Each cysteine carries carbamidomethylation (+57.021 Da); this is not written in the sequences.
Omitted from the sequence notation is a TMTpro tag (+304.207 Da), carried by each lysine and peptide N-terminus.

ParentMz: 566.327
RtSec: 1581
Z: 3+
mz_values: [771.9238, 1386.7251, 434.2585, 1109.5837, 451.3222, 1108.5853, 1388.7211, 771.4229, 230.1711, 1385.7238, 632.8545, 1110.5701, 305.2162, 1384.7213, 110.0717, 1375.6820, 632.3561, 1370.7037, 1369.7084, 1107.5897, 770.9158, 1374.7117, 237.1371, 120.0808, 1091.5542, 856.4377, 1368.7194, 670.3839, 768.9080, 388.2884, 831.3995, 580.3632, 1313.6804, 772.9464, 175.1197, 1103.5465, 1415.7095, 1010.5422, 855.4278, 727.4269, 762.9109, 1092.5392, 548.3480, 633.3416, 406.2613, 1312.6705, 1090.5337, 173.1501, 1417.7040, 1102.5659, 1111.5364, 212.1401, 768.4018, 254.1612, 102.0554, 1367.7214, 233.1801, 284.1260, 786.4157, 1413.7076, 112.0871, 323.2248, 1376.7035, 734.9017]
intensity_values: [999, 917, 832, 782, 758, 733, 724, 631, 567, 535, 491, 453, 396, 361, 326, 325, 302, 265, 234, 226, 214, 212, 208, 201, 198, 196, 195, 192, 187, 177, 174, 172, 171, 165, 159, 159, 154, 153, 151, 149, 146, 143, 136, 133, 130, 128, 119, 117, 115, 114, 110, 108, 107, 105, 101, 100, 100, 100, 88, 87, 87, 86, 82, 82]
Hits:
1) EPRPGEFEK (firm)
Modifications: only the fixed ones
Elemental formula: C64[13C]14H123N15[15N]4O22
Calculated monoisotopic mass: 1695.9441 Da
Share of listed intensity explained: 20%
Protein: Metabotropic glutamate receptor 8 (Grm8, P47743)
Taxon: Mus musculus
Stretches of unproven order: P2-R3, P4-E6
Peak labels: Imm-E (102.06), Imm-R-NH3 (112.09), Imm-F (120.08), whole tag (305.22), a1 (406.26), b1 (434.26), y1 (451.32), y2 (580.36), y8++ (632.36), b3-NH3 (670.38), y3 (727.43), y6 (1010.54)

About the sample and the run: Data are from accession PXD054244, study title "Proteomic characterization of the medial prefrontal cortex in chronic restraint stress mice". organism=Mus musculus. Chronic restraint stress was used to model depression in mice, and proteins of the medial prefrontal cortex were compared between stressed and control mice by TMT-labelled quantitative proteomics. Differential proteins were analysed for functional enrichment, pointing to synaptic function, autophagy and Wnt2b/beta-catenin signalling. The sample: material: medial prefrontal cortex. enzyme=trypsin. Note that the instrument was Orbitrap Fusion Lumos.